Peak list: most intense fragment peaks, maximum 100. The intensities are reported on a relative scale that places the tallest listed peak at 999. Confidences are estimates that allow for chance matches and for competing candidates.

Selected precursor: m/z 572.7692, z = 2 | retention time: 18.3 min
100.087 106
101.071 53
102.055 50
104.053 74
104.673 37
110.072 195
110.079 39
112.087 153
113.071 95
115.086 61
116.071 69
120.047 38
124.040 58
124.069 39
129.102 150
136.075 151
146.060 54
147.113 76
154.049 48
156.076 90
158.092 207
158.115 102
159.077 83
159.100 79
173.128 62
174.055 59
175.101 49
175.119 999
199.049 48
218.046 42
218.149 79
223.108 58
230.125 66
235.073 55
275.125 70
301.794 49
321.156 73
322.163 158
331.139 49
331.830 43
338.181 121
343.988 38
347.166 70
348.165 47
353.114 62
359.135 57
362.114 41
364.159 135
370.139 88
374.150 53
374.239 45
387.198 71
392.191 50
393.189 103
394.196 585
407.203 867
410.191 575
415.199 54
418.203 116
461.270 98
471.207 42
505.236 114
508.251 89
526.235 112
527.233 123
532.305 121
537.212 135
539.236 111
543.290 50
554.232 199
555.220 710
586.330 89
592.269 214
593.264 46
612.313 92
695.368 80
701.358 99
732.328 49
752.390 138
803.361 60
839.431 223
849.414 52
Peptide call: ASM[+15.9949]SGYASGVAK
How sure: 90%
Elemental formula: C47H77N13O18S | Monoisotopic mass: 1143.5230 Da | Mass error: +0.7 ppm | Share of listed intensity explained: 13% | Cleavages seen: 9 of 11 | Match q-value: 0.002 | From protein: Subtilisin-like protease SBT1.6 (SBT1.6, O49607) | Protein positions: 221-232 | Organism: Arabidopsis thaliana
Assignments:
mz,ion
147.113,y1
218.149,y2
374.239,y4
461.270,y5
532.305,y6
695.368,y7
752.390,y8
839.431,y9
159.077,b2
129.102,y1-H2O
104.053,immonium M
136.075,immonium Y

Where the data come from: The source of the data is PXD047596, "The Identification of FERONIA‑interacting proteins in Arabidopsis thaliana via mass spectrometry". The sample originates from Arabidopsis thaliana. Peptides were produced with trypsin as the protease. Peptides were fragmented with HCD and the spectra were recorded on Q Exactive HF-X.